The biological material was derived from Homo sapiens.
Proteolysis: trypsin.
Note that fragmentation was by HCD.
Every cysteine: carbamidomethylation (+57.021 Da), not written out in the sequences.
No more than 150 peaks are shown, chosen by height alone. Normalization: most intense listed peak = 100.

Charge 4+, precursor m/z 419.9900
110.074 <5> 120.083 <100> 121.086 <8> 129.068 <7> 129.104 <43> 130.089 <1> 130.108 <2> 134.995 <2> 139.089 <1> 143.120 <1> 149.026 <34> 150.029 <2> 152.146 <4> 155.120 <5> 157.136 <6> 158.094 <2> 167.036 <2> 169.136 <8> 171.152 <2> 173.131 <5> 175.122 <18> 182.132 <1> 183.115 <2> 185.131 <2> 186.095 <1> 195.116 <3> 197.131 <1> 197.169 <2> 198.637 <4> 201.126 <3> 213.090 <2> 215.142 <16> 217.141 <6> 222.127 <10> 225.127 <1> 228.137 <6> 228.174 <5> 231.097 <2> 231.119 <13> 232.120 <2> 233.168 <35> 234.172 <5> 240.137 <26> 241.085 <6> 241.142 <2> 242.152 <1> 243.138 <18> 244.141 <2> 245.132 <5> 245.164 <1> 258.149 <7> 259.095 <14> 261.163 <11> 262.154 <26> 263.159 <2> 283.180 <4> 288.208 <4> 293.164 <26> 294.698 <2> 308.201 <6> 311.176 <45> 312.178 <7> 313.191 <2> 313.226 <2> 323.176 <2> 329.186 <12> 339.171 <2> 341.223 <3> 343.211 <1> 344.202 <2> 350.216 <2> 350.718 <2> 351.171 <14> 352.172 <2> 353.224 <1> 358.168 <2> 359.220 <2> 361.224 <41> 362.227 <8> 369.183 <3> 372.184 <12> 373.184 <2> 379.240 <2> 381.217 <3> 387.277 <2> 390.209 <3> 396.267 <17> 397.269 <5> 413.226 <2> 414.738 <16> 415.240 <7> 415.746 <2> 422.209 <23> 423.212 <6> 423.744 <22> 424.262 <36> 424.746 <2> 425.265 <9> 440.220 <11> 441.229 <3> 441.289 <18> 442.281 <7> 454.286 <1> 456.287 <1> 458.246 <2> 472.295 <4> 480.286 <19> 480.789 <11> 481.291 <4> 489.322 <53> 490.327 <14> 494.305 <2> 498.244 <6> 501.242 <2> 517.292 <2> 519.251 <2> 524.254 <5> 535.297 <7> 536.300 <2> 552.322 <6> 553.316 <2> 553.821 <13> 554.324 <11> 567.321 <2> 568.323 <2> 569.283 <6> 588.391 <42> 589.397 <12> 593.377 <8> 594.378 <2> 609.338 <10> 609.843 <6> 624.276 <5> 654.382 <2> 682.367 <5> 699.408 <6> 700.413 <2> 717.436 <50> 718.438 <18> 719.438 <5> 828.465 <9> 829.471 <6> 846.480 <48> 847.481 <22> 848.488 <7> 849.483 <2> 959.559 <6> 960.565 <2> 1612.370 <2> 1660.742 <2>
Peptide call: EKALQ[Deamidated]FLEEVKVSR
Match confidence: favoured
Lower-ranked matches: EKALQFLEEVKVSR isolated at M+1 (outside chance)
Deamidation and a 13C precursor both add about 1 Da.
Source protein: T-complex protein 1 subunit zeta (CCT6A, P40227)
Protein positions: 128-141
Annotated peaks, taking the likeliest candidate: 120.083: Imm-F, 121.086: Imm-F isotope, 157.136: internal-AL-CO, 158.094: y1-NH3+, 175.122: y1+, 185.131: internal-AL, 215.142: internal-LQ[Deamidated]-CO, 228.174: internal-VK, 233.168: internal-FL-CO, 234.172: internal-FL-CO isotope, 240.137: b2-H2O+, 241.085: internal-EE-H2O, 241.142: b2-H2O+ isotope, 243.138: internal-LQ[Deamidated], 244.141: internal-LQ[Deamidated] isotope, 245.164: y4++, 258.149: b2+, 259.095: internal-EE, 261.163: internal-FL, 262.154: y2+, 263.159: y2+ isotope, 294.698: y5++, 311.176: b3-H2O+, 312.178: b3-H2O+ isotope, 313.226: internal-KAL, 329.186: b3+, 343.211: y3-H2O+, 344.202: y3-NH3+, 350.216: y6-H2O++, 358.168: internal-EEV, 359.220: y6++, 361.224: y3+, 362.227: y3+ isotope, 372.184: internal-LEE, 390.209: internal-LQ[Deamidated]F, 414.738: y7-H2O++, 415.240: y7-H2O++ isotope, 423.744: y7++, 424.262: b4-H2O+, 425.265: b4-H2O+ isotope, 456.287: internal-EVKV, 472.295: y4-NH3+, 480.286: y8++, 480.789: y8++ isotope, 481.291: y8++ 2nd isotope, 489.322: y4+, 490.327: y4+ isotope, 519.251: internal-Q[Deamidated]FLE, 553.821: y9++, 554.324: y9++ isotope, 588.391: y5+, 589.397: y5+ isotope, 609.338: y10-H2O++, 609.843: y10-H2O++ isotope, 717.436: y6+, 718.438: y6+ isotope, 719.438: y6+ 2nd isotope, 828.465: y7-H2O+, 829.471: y7-H2O+ isotope, 846.480: y7+, 847.481: y7+ isotope, 848.488: y7+ 2nd isotope, 959.559: y8+, 960.565: y8+ isotope